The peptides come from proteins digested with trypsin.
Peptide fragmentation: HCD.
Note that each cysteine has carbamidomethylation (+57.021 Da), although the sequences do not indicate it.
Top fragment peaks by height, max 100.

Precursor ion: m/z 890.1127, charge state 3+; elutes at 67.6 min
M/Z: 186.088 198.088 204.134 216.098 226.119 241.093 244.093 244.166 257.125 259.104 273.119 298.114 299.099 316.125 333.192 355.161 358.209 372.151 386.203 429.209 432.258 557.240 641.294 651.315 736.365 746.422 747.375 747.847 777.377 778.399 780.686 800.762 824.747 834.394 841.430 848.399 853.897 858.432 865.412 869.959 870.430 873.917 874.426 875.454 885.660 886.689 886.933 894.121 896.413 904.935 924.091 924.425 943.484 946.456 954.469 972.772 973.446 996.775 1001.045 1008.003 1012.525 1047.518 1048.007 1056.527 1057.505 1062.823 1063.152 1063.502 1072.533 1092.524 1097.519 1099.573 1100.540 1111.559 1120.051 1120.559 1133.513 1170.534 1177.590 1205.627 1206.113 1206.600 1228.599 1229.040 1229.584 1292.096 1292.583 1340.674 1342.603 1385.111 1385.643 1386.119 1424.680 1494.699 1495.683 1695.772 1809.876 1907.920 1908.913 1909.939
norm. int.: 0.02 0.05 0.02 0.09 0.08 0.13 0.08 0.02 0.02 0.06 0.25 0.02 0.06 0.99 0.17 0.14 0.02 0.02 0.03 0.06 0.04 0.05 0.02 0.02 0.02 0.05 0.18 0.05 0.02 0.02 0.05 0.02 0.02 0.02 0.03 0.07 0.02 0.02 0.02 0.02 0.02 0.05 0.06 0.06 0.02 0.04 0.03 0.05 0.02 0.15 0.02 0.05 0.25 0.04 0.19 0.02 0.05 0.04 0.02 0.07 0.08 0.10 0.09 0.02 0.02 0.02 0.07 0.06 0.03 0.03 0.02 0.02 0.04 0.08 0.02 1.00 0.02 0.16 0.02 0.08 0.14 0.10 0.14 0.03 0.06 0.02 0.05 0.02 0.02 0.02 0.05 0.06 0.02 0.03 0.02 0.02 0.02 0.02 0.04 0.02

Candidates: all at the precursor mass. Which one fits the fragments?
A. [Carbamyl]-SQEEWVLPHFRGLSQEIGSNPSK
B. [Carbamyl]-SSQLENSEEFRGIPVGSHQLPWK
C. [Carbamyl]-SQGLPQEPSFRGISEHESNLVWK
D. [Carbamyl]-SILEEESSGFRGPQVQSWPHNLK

Option: C; peptide: [Carbamyl]-SQGLPQEPSFRGISEHESNLVWK.

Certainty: 99%
Assigned peaks: 333.192 (y2); 432.258 (y3); 746.422 (y6); 875.454 (y7); 1012.525 (y8); 1228.599 (y10); 943.484 (y16++); 1008.003 (y17++); 1120.559 (y19++); 259.104 (b2); 316.125 (b3); 429.209 (b4); 858.432 (y7-NH3); 1111.559 (y19-H2O++); 241.093 (b2-H2O); 298.114 (b3-H2O); 299.099 (b3-NH3); 186.088 (int. QG); 226.119 (int. PQ); 355.161 (int. PQE)